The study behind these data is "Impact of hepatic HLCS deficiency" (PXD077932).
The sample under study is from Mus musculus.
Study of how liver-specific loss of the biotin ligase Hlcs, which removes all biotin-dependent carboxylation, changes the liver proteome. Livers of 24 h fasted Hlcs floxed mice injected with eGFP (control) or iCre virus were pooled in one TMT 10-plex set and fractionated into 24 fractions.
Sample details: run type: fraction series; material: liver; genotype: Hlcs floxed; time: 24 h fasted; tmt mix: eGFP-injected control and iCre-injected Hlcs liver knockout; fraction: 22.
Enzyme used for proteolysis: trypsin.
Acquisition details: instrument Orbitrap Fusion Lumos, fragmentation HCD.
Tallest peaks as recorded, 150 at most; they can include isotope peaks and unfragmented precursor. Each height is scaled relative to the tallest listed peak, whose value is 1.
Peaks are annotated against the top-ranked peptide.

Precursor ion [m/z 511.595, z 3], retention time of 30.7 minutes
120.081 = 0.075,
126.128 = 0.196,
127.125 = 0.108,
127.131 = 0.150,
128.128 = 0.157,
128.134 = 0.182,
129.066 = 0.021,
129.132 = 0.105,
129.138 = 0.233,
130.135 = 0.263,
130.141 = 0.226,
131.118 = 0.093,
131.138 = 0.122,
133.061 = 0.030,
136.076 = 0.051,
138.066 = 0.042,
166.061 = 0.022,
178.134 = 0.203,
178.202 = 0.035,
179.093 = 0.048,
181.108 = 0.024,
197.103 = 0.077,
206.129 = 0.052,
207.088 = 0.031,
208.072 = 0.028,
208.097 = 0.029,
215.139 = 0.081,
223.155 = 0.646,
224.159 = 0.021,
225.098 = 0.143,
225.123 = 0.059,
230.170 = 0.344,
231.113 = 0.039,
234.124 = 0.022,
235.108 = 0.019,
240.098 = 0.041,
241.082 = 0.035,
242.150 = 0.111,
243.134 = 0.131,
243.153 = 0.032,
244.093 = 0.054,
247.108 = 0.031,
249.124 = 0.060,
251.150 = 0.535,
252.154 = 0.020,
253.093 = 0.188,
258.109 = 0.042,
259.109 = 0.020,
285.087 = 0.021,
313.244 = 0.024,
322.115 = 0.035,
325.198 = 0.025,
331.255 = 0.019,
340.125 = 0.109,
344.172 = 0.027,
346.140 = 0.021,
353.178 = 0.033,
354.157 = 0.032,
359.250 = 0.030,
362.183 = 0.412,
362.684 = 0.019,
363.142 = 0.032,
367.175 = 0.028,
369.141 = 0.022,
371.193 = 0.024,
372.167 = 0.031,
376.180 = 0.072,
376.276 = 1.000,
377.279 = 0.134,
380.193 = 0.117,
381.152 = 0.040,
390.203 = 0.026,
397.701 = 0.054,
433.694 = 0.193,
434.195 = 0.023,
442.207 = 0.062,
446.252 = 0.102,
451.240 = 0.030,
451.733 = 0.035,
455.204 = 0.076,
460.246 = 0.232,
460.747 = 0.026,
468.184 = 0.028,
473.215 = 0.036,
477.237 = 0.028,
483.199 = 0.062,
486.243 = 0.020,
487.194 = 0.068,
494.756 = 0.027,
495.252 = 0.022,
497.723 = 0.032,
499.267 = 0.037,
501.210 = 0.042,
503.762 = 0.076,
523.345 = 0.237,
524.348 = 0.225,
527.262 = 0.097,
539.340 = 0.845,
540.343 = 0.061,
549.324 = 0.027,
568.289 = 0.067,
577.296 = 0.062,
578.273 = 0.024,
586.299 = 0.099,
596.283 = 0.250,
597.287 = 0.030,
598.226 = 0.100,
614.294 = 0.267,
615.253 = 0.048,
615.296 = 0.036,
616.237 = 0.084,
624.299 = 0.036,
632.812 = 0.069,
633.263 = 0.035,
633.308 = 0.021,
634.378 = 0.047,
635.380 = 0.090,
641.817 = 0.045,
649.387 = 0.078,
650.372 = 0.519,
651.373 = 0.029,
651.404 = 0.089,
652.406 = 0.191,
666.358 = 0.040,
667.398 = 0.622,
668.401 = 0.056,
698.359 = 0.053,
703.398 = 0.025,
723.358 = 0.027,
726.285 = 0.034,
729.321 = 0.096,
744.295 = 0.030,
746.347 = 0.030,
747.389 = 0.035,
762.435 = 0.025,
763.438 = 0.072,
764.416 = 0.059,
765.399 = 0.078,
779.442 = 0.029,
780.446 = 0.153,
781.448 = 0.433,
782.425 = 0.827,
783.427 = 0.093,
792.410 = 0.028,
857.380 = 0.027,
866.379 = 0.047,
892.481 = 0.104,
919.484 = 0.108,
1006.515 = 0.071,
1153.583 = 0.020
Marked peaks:
ion	m/z
y1 +K[+229.1629]	376.276
y2 +Y	539.340
y3 +Q	667.398
y4 +D	782.425
y5 +H	919.484
y5++	460.246
y6 +S	1006.515
y6++	503.762
y7 +F	1153.583
y7++	577.296
y8++ +E	641.817
y9++ +L	698.359
b2 +HL	251.150
b3 +E	380.193
b4 +F	527.262
b5 +S	614.294
b6++ +H	376.180
b7 +D	866.379
b7++	433.694
b8++ +Q	497.723
y1-NH3	359.250
y3-H2O	649.387
y3-NH3	650.372
y4-H2O	764.416
y4-NH3	765.399
y5-H2O++	451.240
y5-NH3++	451.733
y6-H2O++	494.756
y7-H2O++	568.289
y8-H2O++	632.812
b3-H2O	362.183
b5-H2O	596.283
b6-H2O++	367.175
a2	223.155
a4	499.267
a5	586.299
internal SH-CO	197.103
internal SH-H2O	207.088
internal LE-CO	215.139
internal SH	225.098
internal LE-H2O	225.123
internal FS	235.108
internal LE	243.134
internal DQ	244.093
internal HD	253.093
internal SHD-H2O	322.115
internal SHD	340.125
internal FSH-H2O	354.157
internal FSH	372.167
internal HDQ	381.152
internal LEF	390.203
internal SHDQ	468.184
internal LEFS	477.237
internal FSHD	487.194
internal EFSH	501.210
Imm-F	120.081
Imm-Y	136.076
cleaved tag	230.170
tag reporter	126.128
tag reporter	127.125
tag reporter	127.131
tag reporter	128.128
tag reporter	128.134
tag reporter	129.132
tag reporter	129.138
tag reporter	130.135
tag reporter	130.141
tag reporter	131.138
a2 isotope	224.159
b2 isotope	252.154
y1 isotope	377.279
b7++ isotope	434.195
y5++ isotope	460.747
y2 isotope	540.343
b5-H2O isotope	597.287
b5 isotope	615.296
y8-H2O++ isotope	633.308
y3-NH3 isotope	651.373
y3 isotope	668.401
y4 isotope	783.427
Suggested sequence: HLEFSHDQYK[+229.1629] - almost certain
Elemental formula: C67[13C]4H102N17[15N]O20 | Theoretical neutral mass: 1531.7622 Da | Matched intensity: 74% | Bond coverage: 9 of 9 | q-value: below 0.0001 | From protein: N-acetylneuraminate-9-phosphate synthase (Nans, Q99J77) | Neutral mass: 1531.763 Da | Residues the ladder does not order: none